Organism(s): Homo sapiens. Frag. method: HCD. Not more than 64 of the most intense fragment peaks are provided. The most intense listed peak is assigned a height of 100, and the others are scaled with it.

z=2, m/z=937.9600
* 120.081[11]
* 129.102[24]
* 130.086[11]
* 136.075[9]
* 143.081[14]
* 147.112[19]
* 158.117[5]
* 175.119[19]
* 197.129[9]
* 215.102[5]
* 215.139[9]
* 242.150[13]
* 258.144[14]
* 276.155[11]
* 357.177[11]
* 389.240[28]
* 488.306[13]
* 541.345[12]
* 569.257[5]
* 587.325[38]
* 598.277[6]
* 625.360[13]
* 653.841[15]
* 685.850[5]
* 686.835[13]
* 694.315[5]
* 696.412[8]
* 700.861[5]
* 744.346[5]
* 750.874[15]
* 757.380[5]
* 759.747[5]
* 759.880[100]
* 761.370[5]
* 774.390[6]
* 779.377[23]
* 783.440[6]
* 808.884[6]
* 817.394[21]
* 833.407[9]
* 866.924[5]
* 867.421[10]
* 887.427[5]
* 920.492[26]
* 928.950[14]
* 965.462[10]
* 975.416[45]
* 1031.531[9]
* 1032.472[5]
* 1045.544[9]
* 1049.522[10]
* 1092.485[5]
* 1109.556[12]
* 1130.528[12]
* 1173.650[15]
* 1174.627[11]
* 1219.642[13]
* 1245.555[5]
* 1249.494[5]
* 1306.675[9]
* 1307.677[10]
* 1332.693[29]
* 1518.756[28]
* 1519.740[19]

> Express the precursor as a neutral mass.
Neutral mass = 2 × (m/z − 1.00728) = 1873.905 Da.

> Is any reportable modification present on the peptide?
No modification to report.

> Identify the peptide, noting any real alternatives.
AAVDPDSGLEHSAHVLEK
Confidence in the match: 99%

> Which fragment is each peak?
| m/z | ion |
|---|---|
| 759.880 | y14++ |
| 1518.756 | y14 |
| 389.240 | y3 |
| 920.492 | y8 |
| 129.102 | y1-H2O |
| 817.394 | y15++ |
| 147.112 | y1 |
| 653.841 | y12++ |
| 750.874 | y14-H2O++ |
| 928.950 | prec-H2O++ |
| 258.144 | y2-H2O |
| 143.081 | b2 |
| 625.360 | y5 |
| 488.306 | y4 |
| 1219.642 | y11 |
| 242.150 | b3 |
| 276.155 | y2 |
| 130.086 | y1-NH3 |
| 357.177 | b4 |
| 1307.677 | y12 isotope |
| 1031.531 | y9-H2O |
| 1306.675 | y12 |
| 696.412 | y6 |
| 808.884 | y15-NH3++ |
| 783.440 | y7 |
| 694.315 | b14++ |
| 866.924 | y16++ |
| 215.102 | internal-VD |
| 1092.485 | b11 |
| 569.257 | b6 |

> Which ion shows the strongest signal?
The identity of the m/z 759.880 peak is y14++: the last 14 residues (PDSGLEHSAHVLEK), charge 2+.